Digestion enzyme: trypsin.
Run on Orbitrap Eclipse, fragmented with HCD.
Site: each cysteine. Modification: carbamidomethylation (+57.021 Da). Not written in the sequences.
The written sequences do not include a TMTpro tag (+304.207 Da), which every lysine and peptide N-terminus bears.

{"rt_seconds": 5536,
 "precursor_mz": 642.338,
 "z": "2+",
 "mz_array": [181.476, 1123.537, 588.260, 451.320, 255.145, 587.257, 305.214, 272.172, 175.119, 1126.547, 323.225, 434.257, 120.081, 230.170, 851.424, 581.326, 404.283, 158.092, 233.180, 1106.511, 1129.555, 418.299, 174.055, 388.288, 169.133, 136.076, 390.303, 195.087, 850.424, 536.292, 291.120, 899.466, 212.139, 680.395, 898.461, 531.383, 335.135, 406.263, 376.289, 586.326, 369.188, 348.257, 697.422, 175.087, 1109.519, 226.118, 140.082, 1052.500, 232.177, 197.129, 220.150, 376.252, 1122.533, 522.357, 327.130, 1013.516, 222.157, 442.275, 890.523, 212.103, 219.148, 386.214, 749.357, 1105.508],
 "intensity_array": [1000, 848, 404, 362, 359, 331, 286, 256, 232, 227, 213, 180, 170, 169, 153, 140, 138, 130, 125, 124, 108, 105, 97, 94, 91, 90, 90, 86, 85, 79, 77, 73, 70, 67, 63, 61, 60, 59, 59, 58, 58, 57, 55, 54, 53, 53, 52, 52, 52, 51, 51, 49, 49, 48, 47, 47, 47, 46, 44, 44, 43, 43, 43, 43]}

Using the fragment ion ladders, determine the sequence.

Neutral precursor mass: 1282.661 Da, from m/z 642.338 at charge 2+.

y series | from C-terminus | start H2O + H+ (19.018):
y1 175.119: +156.101 = R
y2 272.172: +97.053 = P
y3 386.214: +114.042 = N
y 850.424: +464.210 = unidentified residues
MH+ exceeds the last y ion by 433.24, corresponding to E with the terminal +304.21

b ions read from the N-terminal end; the starting point is a proton (1.007):
b1 434.257: +433.250 = E with the terminal +304.21
b2 581.326: +147.069 = F
b3 680.395: +99.069 = V
b 898.461: +218.066 = tentatively A + M(+15.99), or M + S, order unknown
Interval from the last b ion to the full peptide (MH+ less H2O): 367.20 = unidentified residues

Combined: EFV[218.066 Da]NPR. These steps give only the mass of each gap.

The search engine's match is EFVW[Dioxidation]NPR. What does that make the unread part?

W[Dioxidation] weighs 218.069, for the gap of 218.066.
The whole peptide comes to 1282.663 Da, against 1282.661 measured.

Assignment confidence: 90%
Matched peaks: 120.081 is imm. F; 158.092 is y1-17; 175.119 is y1; 255.145 is y2-17; 272.172 is y2; 305.214 is intact tag; 369.188 is y3-17; 386.214 is y3; 406.263 is a1; 434.257 is b1; 581.326 is b2; 587.257 is y4-17; 680.395 is b3; 850.424 is y6; 898.461 is b4